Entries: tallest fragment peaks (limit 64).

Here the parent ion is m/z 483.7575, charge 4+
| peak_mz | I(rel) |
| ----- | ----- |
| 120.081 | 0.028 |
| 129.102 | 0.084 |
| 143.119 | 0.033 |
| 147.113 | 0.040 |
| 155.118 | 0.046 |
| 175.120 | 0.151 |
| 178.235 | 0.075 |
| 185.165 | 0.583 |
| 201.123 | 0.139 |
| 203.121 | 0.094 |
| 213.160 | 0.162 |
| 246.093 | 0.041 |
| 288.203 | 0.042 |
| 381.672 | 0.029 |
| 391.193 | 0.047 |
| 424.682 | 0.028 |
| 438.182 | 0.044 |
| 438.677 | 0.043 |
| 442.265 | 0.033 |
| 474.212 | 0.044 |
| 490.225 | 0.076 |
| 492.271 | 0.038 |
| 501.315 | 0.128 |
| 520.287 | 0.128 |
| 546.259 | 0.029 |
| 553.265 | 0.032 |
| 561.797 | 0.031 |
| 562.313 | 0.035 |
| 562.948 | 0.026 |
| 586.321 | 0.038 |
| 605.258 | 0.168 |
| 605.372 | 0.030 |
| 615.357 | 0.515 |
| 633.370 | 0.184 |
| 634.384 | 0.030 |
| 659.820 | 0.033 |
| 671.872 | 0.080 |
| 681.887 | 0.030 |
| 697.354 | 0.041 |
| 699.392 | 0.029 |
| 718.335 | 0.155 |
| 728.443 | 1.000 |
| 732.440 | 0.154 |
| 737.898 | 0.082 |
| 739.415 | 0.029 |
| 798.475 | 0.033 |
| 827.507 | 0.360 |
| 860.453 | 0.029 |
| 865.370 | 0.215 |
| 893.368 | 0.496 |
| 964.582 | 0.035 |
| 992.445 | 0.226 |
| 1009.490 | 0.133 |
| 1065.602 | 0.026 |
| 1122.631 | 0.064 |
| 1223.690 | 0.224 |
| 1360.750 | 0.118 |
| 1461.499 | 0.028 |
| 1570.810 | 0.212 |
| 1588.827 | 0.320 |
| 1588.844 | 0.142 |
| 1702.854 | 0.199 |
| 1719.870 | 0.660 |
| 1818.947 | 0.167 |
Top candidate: LVMNNHTGTHVLNNVLR - 90%
Formula: C82H138N28O24S; Matched intensity: 61%; Precursor neutral mass: 1931.001 Da
Peak labels:
- y1, 175.120
- y2, 288.203
- y4, 501.315
- y5, 615.357
- y6, 728.443
- y7, 827.507
- y8, 964.582
- y9, 1065.602
- y10, 1122.631
- y11, 1223.690
- y12, 1360.750
- y13++, 737.898
- y13+++, 492.271
- y14, 1588.827
- y15, 1719.870
- y15++, 860.453
- y16, 1818.947
- b2, 213.160
- b10++, 553.265
- y12-H2O++, 671.872
- y14-H2O, 1570.810
- y15-NH3, 1702.854
- a2, 185.165
- int. MN, 246.093

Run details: The study covers Spodoptera frugiperda and Trichoplusia ni. Digestion: trypsin. Where isotope peaks gave a fragment's charge, it was converted to its singly charged m/z.